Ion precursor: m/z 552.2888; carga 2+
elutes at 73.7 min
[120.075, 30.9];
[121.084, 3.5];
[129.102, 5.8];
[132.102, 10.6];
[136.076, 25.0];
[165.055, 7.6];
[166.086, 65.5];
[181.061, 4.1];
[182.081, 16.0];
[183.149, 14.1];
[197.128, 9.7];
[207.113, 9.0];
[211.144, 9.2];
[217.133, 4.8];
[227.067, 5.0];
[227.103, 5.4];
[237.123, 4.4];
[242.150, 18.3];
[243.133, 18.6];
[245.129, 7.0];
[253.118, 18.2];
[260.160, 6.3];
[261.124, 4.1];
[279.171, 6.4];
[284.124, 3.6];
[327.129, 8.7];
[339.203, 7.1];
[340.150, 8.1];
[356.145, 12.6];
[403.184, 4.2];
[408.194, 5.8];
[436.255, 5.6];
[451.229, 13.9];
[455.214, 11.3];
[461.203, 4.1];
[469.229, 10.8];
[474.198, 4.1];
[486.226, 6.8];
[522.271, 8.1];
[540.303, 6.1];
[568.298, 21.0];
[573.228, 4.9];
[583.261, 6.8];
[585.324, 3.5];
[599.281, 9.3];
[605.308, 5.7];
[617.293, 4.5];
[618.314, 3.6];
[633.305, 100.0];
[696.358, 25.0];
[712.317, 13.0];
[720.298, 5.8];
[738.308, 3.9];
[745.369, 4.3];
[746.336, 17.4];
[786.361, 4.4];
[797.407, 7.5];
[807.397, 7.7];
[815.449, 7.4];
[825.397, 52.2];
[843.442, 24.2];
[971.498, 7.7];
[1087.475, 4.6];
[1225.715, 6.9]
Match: PEEVQELFI
Est. probability: 0.50
Alternatives: LPEEVQELF (0.40)
Measured neutral mass: 1102.563 Da
Fragment ions, taking the likeliest candidate: 132.10 [y1]; 227.10 [b2]; 279.17 [y2]; 356.15 [b3]; 455.21 [b4]; 712.32 [b6]; 797.41 [a7]; 825.40 [b7]

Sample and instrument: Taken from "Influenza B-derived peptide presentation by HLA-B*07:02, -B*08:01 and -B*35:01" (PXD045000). Sample origin: Homo sapiens. Sample conditions: strain: C1R.B*35:01; material: B-lymphoblastoid cells; genotype: transfected with HLA-B*35:01; treatment: uninfected; extract: HLA class I peptides immunopurified with W6/32 antibody; fraction: pool 2. The peptides were analyzed without enzymatic digestion. The measurements were made on Q Exactive.